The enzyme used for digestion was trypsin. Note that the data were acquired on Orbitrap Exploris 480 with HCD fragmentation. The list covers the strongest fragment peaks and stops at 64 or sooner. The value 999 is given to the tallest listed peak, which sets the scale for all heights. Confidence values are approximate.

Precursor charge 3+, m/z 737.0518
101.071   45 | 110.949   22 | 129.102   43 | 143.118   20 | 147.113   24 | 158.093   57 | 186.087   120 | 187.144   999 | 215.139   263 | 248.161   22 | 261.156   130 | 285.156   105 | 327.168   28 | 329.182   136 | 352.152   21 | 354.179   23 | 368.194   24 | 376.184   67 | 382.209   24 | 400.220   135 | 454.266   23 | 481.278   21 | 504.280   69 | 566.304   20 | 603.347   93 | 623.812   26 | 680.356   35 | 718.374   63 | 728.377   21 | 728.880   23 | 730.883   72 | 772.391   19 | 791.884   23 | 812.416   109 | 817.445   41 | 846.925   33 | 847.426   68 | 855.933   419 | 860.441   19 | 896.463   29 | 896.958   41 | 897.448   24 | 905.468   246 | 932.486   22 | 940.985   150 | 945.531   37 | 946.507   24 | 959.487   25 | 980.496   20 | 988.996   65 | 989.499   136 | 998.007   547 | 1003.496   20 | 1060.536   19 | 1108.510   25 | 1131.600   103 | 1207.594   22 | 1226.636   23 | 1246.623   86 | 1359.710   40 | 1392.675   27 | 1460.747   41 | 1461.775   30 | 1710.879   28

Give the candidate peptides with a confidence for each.
TINAVSYTLDGEKVDVKDNK (prob. 0.99)

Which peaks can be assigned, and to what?
187.144 → a2
998.007 → y18 2+
855.933 → y15 2+
215.139 → b2
905.468 → y16 2+
940.985 → y17 2+
989.499 → y18-NH3 2+
329.182 → b3
400.220 → b4
261.156 → y2
186.087 → int. NA
812.416 → y14 2+
285.156 → int. NAV
1131.600 → y10
603.347 → y5
1246.623 → y11
730.883 → y13 2+
504.280 → y4
847.426 → y15-NH3 2+
376.184 → y3
988.996 → y18-H2O 2+
718.374 → y6
158.093 → int. NA-CO
129.102 → y1-H2O
817.445 → y7
896.958 → y16-NH3 2+
1460.747 → y13
1359.710 → y12
945.531 → y8
680.356 → y12 2+
846.925 → y15-H2O 2+
896.463 → y16-H2O 2+
623.812 → y11 2+
147.113 → y1
382.209 → b4-H2O
352.152 → int. SYT
481.278 → b5-H2O
566.304 → y10 2+
1060.536 → b10-H2O

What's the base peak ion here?
Identity of m/z 187.144: a2 - the first 2 residues (TI), charge 1+, minus CO.

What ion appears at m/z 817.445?
Peak m/z 817.445 -> y7: the last 7 residues (VDVKDNK), charge 1+.

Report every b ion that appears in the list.
b2, b3 and b4.